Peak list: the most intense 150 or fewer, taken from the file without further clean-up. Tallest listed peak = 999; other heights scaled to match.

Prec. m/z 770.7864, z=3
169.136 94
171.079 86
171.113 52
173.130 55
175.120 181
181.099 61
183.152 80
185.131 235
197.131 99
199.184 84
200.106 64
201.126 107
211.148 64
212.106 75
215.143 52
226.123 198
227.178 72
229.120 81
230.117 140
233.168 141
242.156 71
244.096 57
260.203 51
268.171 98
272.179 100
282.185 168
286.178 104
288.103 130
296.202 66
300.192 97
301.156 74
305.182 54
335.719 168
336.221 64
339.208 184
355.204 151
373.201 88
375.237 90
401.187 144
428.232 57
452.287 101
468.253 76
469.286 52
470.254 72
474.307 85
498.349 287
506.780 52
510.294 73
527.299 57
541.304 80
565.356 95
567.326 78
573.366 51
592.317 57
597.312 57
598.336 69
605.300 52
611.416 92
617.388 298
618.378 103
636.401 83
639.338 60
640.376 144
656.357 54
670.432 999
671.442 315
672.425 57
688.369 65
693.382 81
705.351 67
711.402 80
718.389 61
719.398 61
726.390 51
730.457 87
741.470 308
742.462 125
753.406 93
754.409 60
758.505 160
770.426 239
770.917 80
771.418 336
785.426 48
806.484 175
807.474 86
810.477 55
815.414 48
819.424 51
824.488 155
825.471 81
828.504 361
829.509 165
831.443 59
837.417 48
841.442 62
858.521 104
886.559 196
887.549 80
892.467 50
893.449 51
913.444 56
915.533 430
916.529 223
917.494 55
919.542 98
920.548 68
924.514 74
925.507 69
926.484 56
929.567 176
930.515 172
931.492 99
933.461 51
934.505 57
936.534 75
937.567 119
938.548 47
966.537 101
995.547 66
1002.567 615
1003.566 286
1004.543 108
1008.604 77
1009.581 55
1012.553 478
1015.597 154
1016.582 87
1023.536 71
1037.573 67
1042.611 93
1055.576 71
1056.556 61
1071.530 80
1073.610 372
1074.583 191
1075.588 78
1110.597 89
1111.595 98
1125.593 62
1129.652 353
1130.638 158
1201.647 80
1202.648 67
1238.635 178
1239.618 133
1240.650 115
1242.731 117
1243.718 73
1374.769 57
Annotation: y1 +R at 175.120; y3 +VT at 375.237; y4 +V at 474.307; y5 +V at 573.366; y6 +P at 670.432; y6 2+ at 335.719; y7 +A at 741.470; y8 +S at 828.504; y9 +S at 915.533; y10 +S at 1002.567; y11 +A at 1073.610; y12 +Q at 1201.647; b2 +AL at 185.131; b3 +T at 286.178; b4 +S at 373.201; b5 +P at 470.254; b7 +LQ at 711.402; b8 +L at 824.488; b9 +L at 937.567; b10 +A at 1008.604; y8-H2O at 810.477; y11-H2O at 1055.576; y11-NH3 at 1056.556; y20-NH3 2+ at 1004.543; b3-H2O at 268.171; b4-H2O at 355.204; b7-H2O at 693.382; b8-H2O at 806.484; b8-NH3 at 807.474; internal-VVT-H2O at 282.185; internal-PVV at 296.202; internal-VVT at 300.192; internal-ATQ at 301.156; internal-PLQ at 339.208; internal-PLQL at 452.287; y6 2+ isotope at 336.221; y8 isotope at 829.509; y9 isotope at 916.529; y10 isotope at 1003.566; y12 isotope at 1202.648
Top candidate: ALTSPLQLLATQASSSAPVVVTR - near certain
Theoretical neutral mass: 2309.2955 Da | Matched intensity: 39% | Protein: Forkhead box protein K1 (FOXK1, P85037) | Taxon: Homo sapiens

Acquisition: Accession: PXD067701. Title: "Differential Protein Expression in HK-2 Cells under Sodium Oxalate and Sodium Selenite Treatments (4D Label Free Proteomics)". The sample was taken from Homo sapiens. Recorded for this sample: strain: HK-2; material: cells. The digestion used trypsin. MS2 spectra: HCD, acquired on Q Exactive.